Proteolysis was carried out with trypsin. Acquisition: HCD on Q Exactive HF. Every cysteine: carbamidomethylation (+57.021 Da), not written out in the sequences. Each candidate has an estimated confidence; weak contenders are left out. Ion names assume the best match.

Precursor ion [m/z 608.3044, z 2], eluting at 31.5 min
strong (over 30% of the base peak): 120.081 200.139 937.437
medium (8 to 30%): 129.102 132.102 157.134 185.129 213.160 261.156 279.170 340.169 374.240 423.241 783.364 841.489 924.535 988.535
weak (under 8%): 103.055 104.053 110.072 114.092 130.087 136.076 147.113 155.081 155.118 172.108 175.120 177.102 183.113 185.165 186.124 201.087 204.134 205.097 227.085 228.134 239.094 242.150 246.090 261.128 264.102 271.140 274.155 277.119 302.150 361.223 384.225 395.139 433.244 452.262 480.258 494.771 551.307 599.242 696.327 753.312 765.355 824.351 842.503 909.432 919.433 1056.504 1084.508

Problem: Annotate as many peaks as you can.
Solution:
immonium H	110.07
y1-H2O	114.09
immonium F	120.08
y1	132.10
int PG	155.08
a2	157.13
int GF-CO	177.10
b2	185.13
int GF	205.10
y2	279.17
int PGF	302.15
y4	433.24
a5	452.26
b5	480.26
b7	696.33
b8-H2O	765.36
b8	783.36
b10-H2O	919.43
b10	937.44
b11	1084.51

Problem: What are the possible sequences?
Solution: IAASHTDSPGFL
Confidence in the match: secure

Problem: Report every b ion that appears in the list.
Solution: b2, b5, b7, b8, b10 and b11.

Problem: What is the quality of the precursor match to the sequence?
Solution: The error is +0.9 ppm, given a calculated m/z of 608.3039.

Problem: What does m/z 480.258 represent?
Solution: It is b5 at m/z 480.258: the first 5 residues (IAASH), charge 1+.

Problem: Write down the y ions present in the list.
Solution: y1, y2 and y4.